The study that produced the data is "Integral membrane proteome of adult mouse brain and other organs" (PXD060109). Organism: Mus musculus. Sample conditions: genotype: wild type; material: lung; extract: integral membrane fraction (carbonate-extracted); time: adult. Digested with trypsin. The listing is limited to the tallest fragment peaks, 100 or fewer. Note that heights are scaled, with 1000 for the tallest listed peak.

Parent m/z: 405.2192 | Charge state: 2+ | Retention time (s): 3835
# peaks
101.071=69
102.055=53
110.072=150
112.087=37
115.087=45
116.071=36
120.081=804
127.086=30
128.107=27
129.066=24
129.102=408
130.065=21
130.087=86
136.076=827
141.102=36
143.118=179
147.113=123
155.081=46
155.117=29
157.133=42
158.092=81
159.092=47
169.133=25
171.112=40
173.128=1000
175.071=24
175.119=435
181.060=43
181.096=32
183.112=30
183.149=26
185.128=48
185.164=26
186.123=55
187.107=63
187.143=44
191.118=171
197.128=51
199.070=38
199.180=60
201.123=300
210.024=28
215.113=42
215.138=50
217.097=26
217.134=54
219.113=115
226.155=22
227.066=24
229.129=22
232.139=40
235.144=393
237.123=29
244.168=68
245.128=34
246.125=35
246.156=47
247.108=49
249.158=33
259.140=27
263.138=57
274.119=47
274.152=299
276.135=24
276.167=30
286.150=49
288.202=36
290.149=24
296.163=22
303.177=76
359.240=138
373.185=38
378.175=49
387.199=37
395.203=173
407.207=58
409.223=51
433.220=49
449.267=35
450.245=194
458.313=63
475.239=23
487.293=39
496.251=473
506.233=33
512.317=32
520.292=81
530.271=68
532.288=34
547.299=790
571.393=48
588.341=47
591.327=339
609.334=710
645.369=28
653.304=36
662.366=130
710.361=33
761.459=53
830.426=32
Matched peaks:
mz,ion
112.087,R-NH3 immonium
120.081,F immonium
158.092,y1-NH3
175.119,y1
191.118,a2
219.113,b2
259.140,y2-NH3
276.167,y2
290.149,b3
407.207,y3
520.292,y4
591.327,y5
662.366,y6
Peptide: FAALMTR, very strong, 99%
Modified residues: none
Chemical formula: C36H60N10O9S
Mass error: -3.3 ppm
Explained intensity: 20%
Bonds covered: 6 of 6
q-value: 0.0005
Protein's organism: Mus musculus
Measured neutral mass: 808.424 Da
Residues whose order the peaks leave open: none